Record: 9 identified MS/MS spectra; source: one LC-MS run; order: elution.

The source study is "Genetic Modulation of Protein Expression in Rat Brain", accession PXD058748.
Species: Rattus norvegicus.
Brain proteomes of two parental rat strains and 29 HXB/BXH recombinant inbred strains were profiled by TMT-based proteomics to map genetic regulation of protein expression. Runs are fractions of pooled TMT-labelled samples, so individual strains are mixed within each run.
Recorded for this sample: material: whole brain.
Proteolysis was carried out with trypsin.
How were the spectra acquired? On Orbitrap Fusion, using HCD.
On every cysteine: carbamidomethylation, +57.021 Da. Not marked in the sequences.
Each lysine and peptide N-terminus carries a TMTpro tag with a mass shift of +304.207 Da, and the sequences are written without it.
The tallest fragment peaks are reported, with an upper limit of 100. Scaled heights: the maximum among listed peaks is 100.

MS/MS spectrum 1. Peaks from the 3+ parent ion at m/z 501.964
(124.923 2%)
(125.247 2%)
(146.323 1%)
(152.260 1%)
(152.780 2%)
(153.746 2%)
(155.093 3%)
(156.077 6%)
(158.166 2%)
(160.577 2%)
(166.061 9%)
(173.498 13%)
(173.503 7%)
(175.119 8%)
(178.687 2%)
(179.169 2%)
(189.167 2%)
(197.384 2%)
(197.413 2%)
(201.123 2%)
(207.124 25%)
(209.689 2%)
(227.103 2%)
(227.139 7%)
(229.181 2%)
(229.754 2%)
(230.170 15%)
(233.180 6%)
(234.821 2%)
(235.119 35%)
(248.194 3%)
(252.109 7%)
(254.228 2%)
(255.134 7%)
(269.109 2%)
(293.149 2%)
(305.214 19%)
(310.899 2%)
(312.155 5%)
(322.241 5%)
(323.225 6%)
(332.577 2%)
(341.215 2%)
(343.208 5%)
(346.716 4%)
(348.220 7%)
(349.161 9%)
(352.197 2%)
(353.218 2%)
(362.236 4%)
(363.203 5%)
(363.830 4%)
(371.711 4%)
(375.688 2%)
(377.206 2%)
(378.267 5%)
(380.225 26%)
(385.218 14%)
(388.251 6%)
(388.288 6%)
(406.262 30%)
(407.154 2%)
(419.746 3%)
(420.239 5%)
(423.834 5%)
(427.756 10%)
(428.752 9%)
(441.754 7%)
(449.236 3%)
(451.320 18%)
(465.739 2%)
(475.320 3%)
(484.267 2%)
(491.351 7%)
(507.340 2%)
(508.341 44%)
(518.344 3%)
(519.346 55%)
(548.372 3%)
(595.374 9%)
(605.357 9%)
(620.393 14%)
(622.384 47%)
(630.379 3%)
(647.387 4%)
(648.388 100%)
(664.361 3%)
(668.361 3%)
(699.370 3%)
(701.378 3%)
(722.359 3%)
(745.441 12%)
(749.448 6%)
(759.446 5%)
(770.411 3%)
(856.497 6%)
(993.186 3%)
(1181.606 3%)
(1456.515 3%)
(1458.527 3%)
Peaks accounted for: 451.320: y1 +K; 508.341: y2 +G; 622.384: y3 +N; 759.446: y4 +H; 380.225: y4^2+; 856.497: y5 +P; 428.752: y5^2+; 406.262: b1 +T; 519.346: b2 +L; 648.388: b3 +E; 745.441: b4 +P; 441.754: b5^2+ +H; 605.357: y3-17; 371.711: y4-17^2+; 420.239: y5-17^2+; 484.267: y6-18^2+; 630.379: b3-18; 378.267: a1; 491.351: a2; 620.393: a3; 207.124: int(PH-28); 227.103: int(EP); 235.119: int(PH); 252.109: int(HN); 349.161: int(PHN); 305.214: tag ion
Call: TLEPHNGK (very strong)
PTMs: only the fixed ones
Observed mass: 1502.870 Da
Residues whose order the peaks leave open: none

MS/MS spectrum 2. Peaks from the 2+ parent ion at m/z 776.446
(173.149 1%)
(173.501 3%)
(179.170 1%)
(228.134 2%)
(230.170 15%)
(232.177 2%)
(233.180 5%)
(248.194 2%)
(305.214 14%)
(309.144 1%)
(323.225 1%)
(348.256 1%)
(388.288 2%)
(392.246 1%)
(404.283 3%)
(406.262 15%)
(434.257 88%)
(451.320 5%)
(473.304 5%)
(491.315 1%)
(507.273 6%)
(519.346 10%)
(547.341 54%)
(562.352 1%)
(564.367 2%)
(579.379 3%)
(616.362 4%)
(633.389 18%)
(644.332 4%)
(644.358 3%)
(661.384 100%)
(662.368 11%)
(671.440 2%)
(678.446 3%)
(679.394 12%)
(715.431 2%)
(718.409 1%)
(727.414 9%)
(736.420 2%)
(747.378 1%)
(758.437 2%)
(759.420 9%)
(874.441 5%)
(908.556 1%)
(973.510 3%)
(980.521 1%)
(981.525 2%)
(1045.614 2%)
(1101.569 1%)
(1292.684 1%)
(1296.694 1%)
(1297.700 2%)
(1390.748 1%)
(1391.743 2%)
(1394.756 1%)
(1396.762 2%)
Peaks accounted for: 451.320: y1 +K; 579.379: y2 +Q; 678.446: y3 +V; 908.556: y5 +MV; 1045.614: y6 +H; 392.246: b1 +S; 507.273: b2 +D; 644.332: b3 +H; 874.441: b5 +MV; 973.510: b6 +V; 1101.569: b7 +Q; 562.352: y2-17; 305.214: tag ion
Call: SDHMVVQK (strong)
PTMs: only the fixed ones
Observed mass: 1550.877 Da
Residues whose order the peaks leave open: M4-V5

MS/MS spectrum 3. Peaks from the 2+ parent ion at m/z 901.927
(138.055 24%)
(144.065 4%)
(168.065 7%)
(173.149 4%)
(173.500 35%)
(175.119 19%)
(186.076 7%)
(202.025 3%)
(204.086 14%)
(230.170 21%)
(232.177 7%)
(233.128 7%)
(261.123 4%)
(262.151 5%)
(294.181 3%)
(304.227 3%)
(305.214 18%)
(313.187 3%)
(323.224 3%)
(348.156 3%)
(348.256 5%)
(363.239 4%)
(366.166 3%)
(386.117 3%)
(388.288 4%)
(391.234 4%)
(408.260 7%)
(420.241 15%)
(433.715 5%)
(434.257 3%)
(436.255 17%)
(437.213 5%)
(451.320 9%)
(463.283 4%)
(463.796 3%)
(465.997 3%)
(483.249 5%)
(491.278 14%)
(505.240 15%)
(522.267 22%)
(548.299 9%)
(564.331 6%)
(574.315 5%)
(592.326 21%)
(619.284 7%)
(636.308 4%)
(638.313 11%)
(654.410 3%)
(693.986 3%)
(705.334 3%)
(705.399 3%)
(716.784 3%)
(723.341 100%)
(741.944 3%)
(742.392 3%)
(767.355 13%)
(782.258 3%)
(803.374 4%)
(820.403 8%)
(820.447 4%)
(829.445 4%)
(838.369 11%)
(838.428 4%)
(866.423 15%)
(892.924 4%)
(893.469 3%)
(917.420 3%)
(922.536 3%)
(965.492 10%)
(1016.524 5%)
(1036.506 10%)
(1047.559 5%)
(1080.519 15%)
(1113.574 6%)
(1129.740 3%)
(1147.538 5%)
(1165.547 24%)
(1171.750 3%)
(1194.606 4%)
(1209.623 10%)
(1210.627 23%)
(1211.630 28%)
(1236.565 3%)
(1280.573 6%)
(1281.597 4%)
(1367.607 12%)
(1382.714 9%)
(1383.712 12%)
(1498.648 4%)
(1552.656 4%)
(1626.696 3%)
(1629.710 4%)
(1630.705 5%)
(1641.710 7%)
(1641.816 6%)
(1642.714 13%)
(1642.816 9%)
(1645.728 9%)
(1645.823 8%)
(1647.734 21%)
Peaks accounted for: 175.119: y1 +R; 262.151: y2 +S; 522.267: y4 +PY; 636.308: y5 +N; 723.341: y6 +S; 838.369: y7 +D; 1036.506: y9 +VV; 1165.547: y10 +E; 1280.573: y11 +D; 1367.607: y12 +S; 436.255: b1 +M; 638.313: b3 +SD; 767.355: b4 +E; 866.423: b5 +V; 965.492: b6 +V; 1080.519: b7 +D; 1281.597: b9 +SN; 505.240: y4-17; 619.284: y5-17; 705.334: y6-18; 1147.538: y10-18; 408.260: a1; 838.428: a5; 892.924: prec-18^2+; 348.156: int(PYS); 305.214: tag ion
Call: MSDEVVDSNPYSR (very strong)
PTMs: only the fixed ones
Observed mass: 1801.839 Da
Residues whose order the peaks leave open: P10-Y11

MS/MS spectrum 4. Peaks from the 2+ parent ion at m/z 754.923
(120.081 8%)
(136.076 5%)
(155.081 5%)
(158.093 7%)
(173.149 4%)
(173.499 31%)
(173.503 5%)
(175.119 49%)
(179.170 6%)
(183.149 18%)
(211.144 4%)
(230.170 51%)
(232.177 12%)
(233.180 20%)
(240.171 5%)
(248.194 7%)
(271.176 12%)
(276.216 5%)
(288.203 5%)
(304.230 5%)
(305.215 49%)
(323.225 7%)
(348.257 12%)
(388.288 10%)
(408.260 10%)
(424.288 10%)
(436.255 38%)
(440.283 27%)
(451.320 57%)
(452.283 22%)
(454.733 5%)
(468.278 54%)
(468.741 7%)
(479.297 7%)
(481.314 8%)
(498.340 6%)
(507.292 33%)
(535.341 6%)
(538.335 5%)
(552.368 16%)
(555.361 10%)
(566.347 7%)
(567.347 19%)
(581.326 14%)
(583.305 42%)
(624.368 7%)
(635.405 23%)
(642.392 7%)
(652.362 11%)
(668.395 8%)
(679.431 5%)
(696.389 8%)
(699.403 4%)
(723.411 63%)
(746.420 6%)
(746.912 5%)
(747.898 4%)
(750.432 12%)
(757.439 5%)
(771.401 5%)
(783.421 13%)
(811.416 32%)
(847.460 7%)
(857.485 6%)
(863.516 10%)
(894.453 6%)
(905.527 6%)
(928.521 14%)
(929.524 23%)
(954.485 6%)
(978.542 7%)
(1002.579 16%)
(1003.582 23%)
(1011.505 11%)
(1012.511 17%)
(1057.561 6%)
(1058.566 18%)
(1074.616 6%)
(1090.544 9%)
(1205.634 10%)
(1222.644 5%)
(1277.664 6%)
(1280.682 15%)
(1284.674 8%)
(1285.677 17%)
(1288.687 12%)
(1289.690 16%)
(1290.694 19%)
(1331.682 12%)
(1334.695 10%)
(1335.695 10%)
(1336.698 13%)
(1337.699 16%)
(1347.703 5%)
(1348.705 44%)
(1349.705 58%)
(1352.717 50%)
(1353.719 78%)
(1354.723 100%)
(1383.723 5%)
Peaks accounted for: 175.119: y1 +R; 288.203: y2 +L; 498.340: y4 +PI; 555.361: y5 +G; 642.392: y6 +S; 857.485: y8 +TN; 928.521: y9 +A; 1057.561: y10 +E; 452.283: b1 +F; 581.326: b2 +E; 652.362: b3 +A; 954.485: b6 +TNS; 1011.505: b7 +G; 158.093: y1-17; 271.176: y2-17; 481.314: y4-17; 538.335: y5-17; 1090.544: b8-18; 424.288: a1; 624.368: a3; 120.081: imm(F); 305.215: tag ion
Call: FEATNSGPILR (strong)
PTMs: only the fixed ones
Observed mass: 1507.831 Da
Residues whose order the peaks leave open: T4-N5, P8-I9

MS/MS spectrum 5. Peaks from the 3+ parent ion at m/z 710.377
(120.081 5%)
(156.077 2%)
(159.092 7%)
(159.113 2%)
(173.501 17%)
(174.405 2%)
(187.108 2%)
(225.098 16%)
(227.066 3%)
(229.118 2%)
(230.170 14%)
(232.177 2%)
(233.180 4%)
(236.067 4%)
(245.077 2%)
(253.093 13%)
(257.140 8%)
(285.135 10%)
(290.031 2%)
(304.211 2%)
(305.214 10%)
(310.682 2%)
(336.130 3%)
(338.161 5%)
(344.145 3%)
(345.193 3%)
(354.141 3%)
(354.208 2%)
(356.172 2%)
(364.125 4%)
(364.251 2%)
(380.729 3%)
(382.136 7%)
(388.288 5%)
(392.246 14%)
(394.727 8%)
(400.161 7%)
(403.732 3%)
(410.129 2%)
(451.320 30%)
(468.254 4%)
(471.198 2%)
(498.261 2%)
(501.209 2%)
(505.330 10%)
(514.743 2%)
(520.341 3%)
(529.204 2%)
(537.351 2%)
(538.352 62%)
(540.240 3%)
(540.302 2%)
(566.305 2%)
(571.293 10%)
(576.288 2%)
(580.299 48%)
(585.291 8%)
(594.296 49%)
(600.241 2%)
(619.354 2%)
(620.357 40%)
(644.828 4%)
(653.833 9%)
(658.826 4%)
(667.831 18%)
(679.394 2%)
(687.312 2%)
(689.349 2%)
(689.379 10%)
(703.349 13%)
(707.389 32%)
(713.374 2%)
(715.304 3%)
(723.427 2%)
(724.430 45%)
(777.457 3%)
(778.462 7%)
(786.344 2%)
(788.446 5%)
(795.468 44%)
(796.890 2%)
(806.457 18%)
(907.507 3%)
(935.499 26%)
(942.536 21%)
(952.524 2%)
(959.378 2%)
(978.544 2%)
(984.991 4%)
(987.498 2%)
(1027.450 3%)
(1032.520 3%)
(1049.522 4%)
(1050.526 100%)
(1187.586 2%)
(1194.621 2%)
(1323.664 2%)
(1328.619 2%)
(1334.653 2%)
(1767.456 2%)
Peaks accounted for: 451.320: y1 +K; 538.352: y2 +S; 724.430: y4 +DA; 795.468: y5 +A; 942.536: y6 +F; 1187.586: b7; 1334.653: b8 +F; 520.341: y2-18; 707.389: y4-17; 777.457: y5-18; 120.081: imm(F); 305.214: tag ion
Call: NYFFVDPFADASK (strong)
PTMs: only the fixed ones
Observed mass: 2128.109 Da
Residues whose order the peaks leave open: N1-P7, D10-A11

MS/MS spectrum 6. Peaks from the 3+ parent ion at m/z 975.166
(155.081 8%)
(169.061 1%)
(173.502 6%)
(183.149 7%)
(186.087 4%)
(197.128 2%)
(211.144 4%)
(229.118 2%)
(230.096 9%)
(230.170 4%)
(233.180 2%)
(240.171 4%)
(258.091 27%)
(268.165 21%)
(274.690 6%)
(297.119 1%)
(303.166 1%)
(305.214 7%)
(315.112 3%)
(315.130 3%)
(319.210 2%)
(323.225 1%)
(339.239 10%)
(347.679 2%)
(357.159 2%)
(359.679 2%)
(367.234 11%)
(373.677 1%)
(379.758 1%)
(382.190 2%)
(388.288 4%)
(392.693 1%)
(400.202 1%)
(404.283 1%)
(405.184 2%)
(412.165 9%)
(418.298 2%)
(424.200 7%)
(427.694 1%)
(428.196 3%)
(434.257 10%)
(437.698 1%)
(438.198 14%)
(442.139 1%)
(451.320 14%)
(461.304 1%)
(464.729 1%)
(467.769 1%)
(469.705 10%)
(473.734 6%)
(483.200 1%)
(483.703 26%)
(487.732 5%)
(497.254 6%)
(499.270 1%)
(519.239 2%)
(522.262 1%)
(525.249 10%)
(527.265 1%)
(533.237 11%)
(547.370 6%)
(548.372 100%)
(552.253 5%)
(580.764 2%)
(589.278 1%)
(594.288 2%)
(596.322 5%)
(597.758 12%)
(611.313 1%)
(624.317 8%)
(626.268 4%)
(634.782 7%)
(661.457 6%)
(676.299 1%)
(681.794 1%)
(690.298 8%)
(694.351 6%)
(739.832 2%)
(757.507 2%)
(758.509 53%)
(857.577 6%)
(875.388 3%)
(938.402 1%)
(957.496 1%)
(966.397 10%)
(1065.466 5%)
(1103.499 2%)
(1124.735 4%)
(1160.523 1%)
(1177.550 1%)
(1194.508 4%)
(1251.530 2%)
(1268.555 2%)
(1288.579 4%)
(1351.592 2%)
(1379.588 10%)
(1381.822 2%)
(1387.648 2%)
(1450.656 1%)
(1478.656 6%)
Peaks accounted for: 451.320: y1 +K; 548.372: y2 +P; 274.690: y2^2+; 661.457: y3 +L; 758.509: y4 +P; 379.758: y4^2+; 857.577: y5 +V; 1124.735: y8 +PGL; 1381.822: y10 +PC; 434.257: b1 +E; 594.288: b2 +C; 966.397: b5-64; 1065.466: b6-64; 1194.508: b7-64; 1251.530: b8-64; 1379.588: b9-64; 1478.656: b10-64; 268.165: int(PGL); 297.119: int(EGQ-18); 315.112: int(CPG); 315.130: int(EGQ); 357.159: int(VPC); 367.234: int(PGLV); 412.165: int(PCPG); 428.196: int(CPGL); 525.249: int(PCPGL); 624.317: int(PCPGLV); 305.214: tag ion
Call: ECM(+15.99)CEVEGQVPCPGLVPLPK (strong)
PTMs: oxidation on M3
Observed mass: 2922.476 Da
Residues whose order the peaks leave open: M3-V10, P11-C12, P13-L15

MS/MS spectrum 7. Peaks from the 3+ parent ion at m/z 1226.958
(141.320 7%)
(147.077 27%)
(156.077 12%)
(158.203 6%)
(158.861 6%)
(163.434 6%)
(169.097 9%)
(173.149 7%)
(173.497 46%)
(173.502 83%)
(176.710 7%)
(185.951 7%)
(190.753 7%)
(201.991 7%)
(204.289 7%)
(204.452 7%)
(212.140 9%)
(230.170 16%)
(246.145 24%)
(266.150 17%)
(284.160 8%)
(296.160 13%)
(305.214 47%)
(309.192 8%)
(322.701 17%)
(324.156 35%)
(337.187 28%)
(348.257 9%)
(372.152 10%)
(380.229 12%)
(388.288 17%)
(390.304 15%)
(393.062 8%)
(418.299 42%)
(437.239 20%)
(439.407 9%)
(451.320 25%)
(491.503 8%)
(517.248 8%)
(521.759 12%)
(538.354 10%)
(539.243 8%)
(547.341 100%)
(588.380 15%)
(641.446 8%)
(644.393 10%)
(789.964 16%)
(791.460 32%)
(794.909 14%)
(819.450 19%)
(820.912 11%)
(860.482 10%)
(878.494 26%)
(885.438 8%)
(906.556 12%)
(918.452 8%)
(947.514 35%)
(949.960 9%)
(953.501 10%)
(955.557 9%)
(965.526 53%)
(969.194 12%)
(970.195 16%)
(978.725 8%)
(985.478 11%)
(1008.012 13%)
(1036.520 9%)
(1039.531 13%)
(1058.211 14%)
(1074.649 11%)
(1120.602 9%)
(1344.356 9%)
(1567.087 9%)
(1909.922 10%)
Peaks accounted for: 147.077: y1 +Q; 246.145: y2 +V; 418.299: b1 +I; 547.341: b2 +E; 644.393: b3 +P; 791.460: b4 +F; 878.494: b5 +S; 965.526: b6 +S; 860.482: b5-18; 947.514: b6-18; 390.304: a1; 324.156: int(PPE); 372.152: int(NEQ); 437.239: int(PPEL); 305.214: tag ion
Call: IEPFSSPPELPDVM(+15.99)KPQDSGGSANEQAVQ (strong)
PTMs: oxidation on M14
Observed mass: 3677.852 Da
Residues whose order the peaks leave open: P7-A27

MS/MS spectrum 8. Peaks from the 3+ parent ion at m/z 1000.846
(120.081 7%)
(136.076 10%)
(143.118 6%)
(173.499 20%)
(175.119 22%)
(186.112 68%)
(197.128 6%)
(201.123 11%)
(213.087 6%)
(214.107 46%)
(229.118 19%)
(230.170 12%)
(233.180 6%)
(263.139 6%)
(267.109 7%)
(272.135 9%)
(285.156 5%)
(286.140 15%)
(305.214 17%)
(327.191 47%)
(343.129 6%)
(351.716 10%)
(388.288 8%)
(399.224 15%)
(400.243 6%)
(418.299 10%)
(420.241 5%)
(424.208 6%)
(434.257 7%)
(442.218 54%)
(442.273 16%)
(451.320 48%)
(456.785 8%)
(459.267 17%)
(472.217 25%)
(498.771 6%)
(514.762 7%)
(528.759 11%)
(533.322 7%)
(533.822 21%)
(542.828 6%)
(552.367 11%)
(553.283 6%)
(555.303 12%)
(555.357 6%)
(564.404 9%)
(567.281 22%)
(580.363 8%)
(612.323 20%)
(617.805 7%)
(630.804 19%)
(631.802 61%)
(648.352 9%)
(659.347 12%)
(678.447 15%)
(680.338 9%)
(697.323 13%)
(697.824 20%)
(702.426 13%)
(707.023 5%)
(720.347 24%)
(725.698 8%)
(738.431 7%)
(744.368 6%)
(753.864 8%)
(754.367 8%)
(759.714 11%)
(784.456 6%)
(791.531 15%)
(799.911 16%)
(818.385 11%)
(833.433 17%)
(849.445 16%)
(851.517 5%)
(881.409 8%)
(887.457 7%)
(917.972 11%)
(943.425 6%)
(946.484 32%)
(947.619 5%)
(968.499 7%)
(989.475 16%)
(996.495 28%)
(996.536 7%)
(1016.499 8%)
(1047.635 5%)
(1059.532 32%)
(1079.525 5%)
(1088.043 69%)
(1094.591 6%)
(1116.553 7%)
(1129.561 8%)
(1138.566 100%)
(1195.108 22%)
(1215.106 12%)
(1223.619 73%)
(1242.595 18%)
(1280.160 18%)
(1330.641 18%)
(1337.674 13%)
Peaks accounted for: 451.320: y1 +K; 552.367: y2 +T; 784.456: y4 +TM; 996.536: y6 +PD; 498.771: y6^2+; 442.273: b1 +H; 943.425: b5; 472.217: b5^2+; 528.759: b6^2+ +I; 630.804: b8^2+ +FG; 680.338: b9^2+ +V; 744.368: b10^2+ +Q; 1242.595: b8-18; 120.081: imm(F); 305.214: tag ion
Call: HPCEDIFGVQLEGAFPDTMTK (strong)
PTMs: only the fixed ones
Observed mass: 2999.516 Da
Residues whose order the peaks leave open: P2-D5, F7-G8, L11-F15, P16-D17, T18-M19

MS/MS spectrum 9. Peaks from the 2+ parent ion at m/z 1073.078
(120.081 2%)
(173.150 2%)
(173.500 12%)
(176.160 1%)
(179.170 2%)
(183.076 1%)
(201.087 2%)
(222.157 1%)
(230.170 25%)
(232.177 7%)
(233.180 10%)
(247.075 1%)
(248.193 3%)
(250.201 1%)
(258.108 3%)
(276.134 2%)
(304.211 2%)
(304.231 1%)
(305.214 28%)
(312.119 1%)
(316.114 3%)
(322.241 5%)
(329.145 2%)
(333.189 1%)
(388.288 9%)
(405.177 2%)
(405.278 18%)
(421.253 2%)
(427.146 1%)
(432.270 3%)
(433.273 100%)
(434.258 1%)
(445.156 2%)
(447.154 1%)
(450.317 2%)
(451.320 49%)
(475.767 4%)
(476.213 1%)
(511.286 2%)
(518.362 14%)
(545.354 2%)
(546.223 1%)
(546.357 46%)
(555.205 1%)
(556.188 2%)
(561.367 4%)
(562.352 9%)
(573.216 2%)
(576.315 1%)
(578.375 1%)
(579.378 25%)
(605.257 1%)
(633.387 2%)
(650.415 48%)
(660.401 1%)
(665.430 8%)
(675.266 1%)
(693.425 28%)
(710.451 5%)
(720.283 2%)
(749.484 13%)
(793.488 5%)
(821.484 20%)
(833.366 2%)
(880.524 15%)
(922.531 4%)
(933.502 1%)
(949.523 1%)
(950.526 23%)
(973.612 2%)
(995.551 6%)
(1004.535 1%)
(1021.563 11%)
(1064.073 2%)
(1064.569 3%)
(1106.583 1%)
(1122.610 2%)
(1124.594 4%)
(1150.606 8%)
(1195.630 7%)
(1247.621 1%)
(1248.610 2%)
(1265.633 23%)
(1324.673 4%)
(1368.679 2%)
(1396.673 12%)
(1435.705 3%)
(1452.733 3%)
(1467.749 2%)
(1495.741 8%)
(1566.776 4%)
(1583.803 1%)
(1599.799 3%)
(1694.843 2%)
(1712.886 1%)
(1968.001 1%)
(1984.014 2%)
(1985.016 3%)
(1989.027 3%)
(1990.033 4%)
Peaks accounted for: 451.320: y1 +K; 579.378: y2 +Q; 650.415: y3 +A; 749.484: y4 +V; 880.524: y5 +M; 995.551: y6 +D; 1124.594: y7 +E; 1195.630: y8 +A; 1324.673: y9 +E; 1452.733: y10 +Q; 1599.799: y11 +F; 1712.886: y12 +I; 433.273: b1 +Q; 546.357: b2 +I; 693.425: b3 +F; 821.484: b4 +Q; 950.526: b5 +E; 1021.563: b6 +A; 1150.606: b7 +E; 1265.633: b8 +D; 1396.673: b9 +M; 1495.741: b10 +V; 1566.776: b11 +A; 1694.843: b12 +Q; 561.367: y2-18; 562.352: y2-17; 633.387: y3-17; 1106.583: y7-18; 1435.705: y10-17; 933.502: b5-17; 1004.535: b6-17; 1247.621: b8-18; 1248.610: b8-17; 405.278: a1; 518.362: a2; 665.430: a3; 793.488: a4; 922.531: a5; 1122.610: a7; 1368.679: a9; 1467.749: a10; 1064.073: prec-18^2+; 1064.569: prec-17^2+; 183.076: int(EA-18); 201.087: int(EA); 247.075: int(DM); 258.108: int(QE); 276.134: int(FQ); 316.114: int(AED); 329.145: int(QEA); 405.177: int(FQE); 445.156: int(EAED); 447.154: int(AEDM); 476.213: int(FQEA); 120.081: imm(F); 305.214: tag ion
Call: QIFQEAEDMVAQK (very strong)
PTMs: only the fixed ones
Observed mass: 2144.141 Da
Residues whose order the peaks leave open: none